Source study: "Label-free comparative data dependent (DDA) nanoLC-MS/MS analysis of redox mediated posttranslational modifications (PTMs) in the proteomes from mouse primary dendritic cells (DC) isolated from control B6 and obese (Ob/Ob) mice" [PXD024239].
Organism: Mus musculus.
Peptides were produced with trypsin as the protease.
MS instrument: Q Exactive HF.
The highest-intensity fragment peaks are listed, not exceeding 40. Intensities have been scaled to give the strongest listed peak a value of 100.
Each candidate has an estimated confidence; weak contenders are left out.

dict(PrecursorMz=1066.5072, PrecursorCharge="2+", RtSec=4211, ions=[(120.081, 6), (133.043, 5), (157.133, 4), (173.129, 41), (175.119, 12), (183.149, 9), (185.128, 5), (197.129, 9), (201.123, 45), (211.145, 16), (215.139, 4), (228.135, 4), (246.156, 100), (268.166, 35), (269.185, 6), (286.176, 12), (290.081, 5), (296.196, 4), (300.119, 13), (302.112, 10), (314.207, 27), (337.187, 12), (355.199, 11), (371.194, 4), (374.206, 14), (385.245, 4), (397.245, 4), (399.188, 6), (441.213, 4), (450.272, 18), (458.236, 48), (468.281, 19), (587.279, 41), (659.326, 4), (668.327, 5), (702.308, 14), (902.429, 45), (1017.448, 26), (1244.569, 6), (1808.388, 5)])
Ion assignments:
175.119 y1
246.156 y2
458.236 y4
587.279 y5
702.308 y6
902.429 y8
1017.448 y9
1244.569 y11
201.123 b2
314.207 b3
385.245 b4
441.213 y4-NH3
296.196 b3-H2O
468.281 b5-H2O
173.129 a2
157.133 internal-IA-CO
185.128 internal-IA
197.129 internal-TL-H2O
215.139 internal-TL
228.135 internal-NL
268.166 internal-IAT-H2O
286.176 internal-IAT
290.081 internal-C(cam)E
133.043 immonium C(cam)
Possible sequences:
#1 SIIATLC(cam)ENLDSLDEPDAR: 0.99
Modifications: carbamidomethylation on C7
Chemical formula: C88H146N24O35S
Explained intensity: 78%
Bond coverage: 11 of 18
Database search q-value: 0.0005
From protein: AP-2 complex subunit beta (Ap2b1, Q9DBG3)
Position in protein: 427-445
Taxon: Mus musculus
Observed mass: 2131.000 Da
Cleavage: one end was not made by the enzyme
Residues whose order the peaks leave open: S1-I2, T5-E8, N9-L10, S12-L13, P16-D17